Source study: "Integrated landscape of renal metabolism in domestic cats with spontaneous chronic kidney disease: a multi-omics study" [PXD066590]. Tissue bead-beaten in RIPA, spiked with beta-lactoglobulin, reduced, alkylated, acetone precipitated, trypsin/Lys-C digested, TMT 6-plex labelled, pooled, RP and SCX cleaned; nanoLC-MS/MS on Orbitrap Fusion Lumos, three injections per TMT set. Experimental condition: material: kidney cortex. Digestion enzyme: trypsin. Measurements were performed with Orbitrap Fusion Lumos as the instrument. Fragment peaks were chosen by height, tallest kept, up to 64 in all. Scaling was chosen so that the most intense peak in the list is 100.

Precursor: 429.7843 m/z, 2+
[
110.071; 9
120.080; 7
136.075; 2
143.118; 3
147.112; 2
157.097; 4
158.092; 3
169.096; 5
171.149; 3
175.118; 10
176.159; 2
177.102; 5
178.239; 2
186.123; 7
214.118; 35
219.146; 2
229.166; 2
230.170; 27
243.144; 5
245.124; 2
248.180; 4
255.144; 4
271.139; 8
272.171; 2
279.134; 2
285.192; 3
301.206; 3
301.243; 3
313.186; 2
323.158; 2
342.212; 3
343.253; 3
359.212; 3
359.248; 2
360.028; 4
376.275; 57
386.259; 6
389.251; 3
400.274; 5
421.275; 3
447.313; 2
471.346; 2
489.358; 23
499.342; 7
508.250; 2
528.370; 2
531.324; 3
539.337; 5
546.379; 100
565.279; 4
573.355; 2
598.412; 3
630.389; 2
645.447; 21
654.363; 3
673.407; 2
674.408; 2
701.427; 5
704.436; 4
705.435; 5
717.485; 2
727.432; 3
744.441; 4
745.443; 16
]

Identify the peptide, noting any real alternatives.
GGVVGIK[+229.1629]
Assignment confidence: good

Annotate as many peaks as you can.
y1 +K[+229.1629] 376.275; y2 +I 489.358; y3 +G 546.379; y4 +V 645.447; b3 +GGV 214.118; b4 +V 313.186; y1-NH3 359.248; y2-H2O 471.346; y3-H2O 528.370; a3 186.123; a4 285.192; int. GV 157.097; intact tag 230.170